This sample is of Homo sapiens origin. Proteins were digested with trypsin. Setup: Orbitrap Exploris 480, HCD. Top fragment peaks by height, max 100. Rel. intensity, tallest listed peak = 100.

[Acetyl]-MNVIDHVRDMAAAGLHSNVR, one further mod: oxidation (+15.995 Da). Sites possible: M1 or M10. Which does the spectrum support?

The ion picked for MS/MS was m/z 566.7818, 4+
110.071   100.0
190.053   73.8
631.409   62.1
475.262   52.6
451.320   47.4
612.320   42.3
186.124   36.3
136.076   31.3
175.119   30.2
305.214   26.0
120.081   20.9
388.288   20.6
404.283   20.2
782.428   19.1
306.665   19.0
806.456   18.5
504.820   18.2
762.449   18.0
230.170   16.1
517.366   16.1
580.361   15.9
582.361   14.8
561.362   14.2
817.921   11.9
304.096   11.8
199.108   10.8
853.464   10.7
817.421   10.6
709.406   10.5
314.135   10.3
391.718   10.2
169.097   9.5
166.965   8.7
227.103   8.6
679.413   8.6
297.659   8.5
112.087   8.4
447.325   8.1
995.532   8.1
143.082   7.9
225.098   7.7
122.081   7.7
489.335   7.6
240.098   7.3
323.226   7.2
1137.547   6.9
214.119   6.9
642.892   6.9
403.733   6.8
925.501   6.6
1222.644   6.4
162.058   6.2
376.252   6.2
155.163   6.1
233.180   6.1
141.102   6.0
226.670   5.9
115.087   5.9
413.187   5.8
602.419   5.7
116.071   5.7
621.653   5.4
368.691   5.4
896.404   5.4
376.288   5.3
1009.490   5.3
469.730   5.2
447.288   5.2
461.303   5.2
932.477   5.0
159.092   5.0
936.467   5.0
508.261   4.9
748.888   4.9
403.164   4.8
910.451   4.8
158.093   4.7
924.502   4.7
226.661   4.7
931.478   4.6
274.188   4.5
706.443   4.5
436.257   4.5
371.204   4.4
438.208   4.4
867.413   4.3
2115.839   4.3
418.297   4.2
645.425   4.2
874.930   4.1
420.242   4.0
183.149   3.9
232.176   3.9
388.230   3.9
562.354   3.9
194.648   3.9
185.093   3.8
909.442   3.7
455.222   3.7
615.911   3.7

The site is M1, that is, [Acetyl]-M[Oxidation]NVIDHVRDMAAAGLHSNVR. On the basis of b1 at 190.053, b2 at 304.096 and y15 2+ at 817.421, the site that fits is M1, not M10.

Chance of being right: 99%
Labelled peaks:
110.071	Imm-H
190.053	b1
475.262	y4
612.320	y5
175.119	y1
782.428	y7
306.665	y5 2+
817.921	y15 2+ isotope
304.096	b2
853.464	y8
817.421	y15 2+
391.718	y7 2+
297.659	y5-H2O 2+
112.087	Imm-R-NH3
995.532	y10
240.098	b2-CH4SO
214.119	internal AAA
162.058	a1
508.261	internal DHVR
748.888	y14 2+
403.164	b3
158.093	y1-NH3
924.502	y9
931.478	y17 2+
274.188	y2
371.204	y3-NH3
438.208	internal HSNV
874.930	y16 2+
388.230	y3